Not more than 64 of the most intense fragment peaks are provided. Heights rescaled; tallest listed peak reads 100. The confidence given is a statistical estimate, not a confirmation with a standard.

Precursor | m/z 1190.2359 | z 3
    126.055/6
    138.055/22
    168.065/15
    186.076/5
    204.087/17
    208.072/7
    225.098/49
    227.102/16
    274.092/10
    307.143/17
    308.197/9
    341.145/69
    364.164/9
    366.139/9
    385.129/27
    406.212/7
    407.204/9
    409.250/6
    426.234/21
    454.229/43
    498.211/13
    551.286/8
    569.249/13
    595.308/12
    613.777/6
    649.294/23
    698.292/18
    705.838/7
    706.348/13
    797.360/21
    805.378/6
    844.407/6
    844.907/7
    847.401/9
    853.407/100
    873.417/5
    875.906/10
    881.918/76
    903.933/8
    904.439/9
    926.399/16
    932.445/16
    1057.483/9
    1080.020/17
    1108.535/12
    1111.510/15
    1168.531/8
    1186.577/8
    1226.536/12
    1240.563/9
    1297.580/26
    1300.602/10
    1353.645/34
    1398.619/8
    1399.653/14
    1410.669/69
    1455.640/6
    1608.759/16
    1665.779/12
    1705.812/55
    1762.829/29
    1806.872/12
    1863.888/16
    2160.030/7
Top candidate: SHC(cam)IAEVEK(cam)DAIPENLPPLTADFAEDKDVC(cam)K [0.40] / SHC(cam)IAEVEKD(cam)AIPENLPPLTADFAEDKDVC(cam)K [0.10]
The doubt is over which residue is modified.
Peak identities (best match): 225.098 -> b2 | 227.102 -> internal-PE | 307.143 -> y2 | 308.197 -> internal-LPP | 341.145 -> internal-PEN | 385.129 -> b3 | 406.212 -> y3 | 454.229 -> internal-IPEN | 498.211 -> b4 | 551.286 -> internal-PENLP | 569.249 -> b5 | 595.308 -> internal-PPLTAD | 613.777 -> b10^2 | 649.294 -> b11^2 | 698.292 -> b6 | 705.838 -> b12^2 | 797.360 -> b7 | 844.407 -> y15-H2O^2 | 844.907 -> y15-H2O^2 13C | 853.407 -> y15^2 | 875.906 -> b15^2 | 926.399 -> b8 | 932.445 -> b16^2 | 1080.020 -> y19^2 | 1111.510 -> b9 | 1226.536 -> b10 | 1297.580 -> b11 | 1398.619 -> y12 | 1410.669 -> b12 | 1608.759 -> y14 | 1705.812 -> y15 | 1863.888 -> b16

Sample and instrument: organism=Homo sapiens. Conditions of this sample: strain: LN308 glioblastoma cell line; material: conditioned medium (secretome); medium: serum-free DMEM; extract: ethanol-precipitated proteins, tryptic digest. The proteins had been digested by trypsin. Instrument: Q Exactive, HCD.